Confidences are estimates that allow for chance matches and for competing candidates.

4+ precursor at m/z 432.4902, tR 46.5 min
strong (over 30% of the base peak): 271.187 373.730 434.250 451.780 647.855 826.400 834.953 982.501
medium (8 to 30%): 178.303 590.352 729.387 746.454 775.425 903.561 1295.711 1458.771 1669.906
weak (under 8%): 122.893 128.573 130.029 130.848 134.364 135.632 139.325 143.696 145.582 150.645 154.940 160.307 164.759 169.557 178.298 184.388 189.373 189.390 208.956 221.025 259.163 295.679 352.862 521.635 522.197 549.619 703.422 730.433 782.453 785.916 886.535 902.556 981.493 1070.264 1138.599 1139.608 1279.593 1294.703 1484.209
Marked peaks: 590.352 -> c6 | 295.679 -> c6(2+) | 746.454 -> c7 +R | 373.730 -> c7(2+) | 902.556 -> c8 +R | 451.780 -> c8(2+)
Matches:
1. GHPPALRRRPWNNR, 50%
Measured neutral mass: 1725.932 Da

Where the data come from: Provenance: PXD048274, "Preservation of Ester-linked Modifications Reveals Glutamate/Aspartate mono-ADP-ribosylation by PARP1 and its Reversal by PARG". The sample under study is from Homo sapiens. Experimental condition: strain: U2OS; material: cells; genotype: HPF1 knockout; treatment: hydrogen peroxide; dose: 2 mM; time: 10 min; extract: nuclear soluble fraction, mono-ADP-ribose peptide enrichment. The proteins were cleaved with trypsin. The mass spectrometer used was Orbitrap Fusion Lumos, with ETD as the fragmentation method.